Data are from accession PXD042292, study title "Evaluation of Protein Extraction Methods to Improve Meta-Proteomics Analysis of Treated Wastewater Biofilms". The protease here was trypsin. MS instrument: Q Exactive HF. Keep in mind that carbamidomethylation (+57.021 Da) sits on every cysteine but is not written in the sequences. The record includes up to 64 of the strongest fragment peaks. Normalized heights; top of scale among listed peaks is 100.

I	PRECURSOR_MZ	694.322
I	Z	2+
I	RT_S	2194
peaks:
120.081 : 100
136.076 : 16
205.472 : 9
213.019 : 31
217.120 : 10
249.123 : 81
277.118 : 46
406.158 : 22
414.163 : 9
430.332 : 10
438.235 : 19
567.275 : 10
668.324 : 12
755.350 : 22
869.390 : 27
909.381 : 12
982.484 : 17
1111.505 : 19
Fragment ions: 438.235 [y3] | 567.275 [y4] | 668.324 [y5] | 755.350 [y6] | 869.390 [y7] | 982.484 [y8] | 1111.505 [y9] | 277.118 [b2] | 406.158 [b3] | 249.123 [a2] | 120.081 [Imm-F] | 136.076 [Imm-Y]
Assignment: FEELNSTEYQK
Assignment confidence: 99%
Next best: none
PTMs: none; Molecular formula: C61H90N14O23; Theoretical neutral mass: 1386.6303 Da; Explained intensity: 83%; Bond coverage: 7 of 10; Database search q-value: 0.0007; Source protein: Energy-dependent translational throttle protein EttA (ettA, P0A9W4); Observed mass: 1386.629 Da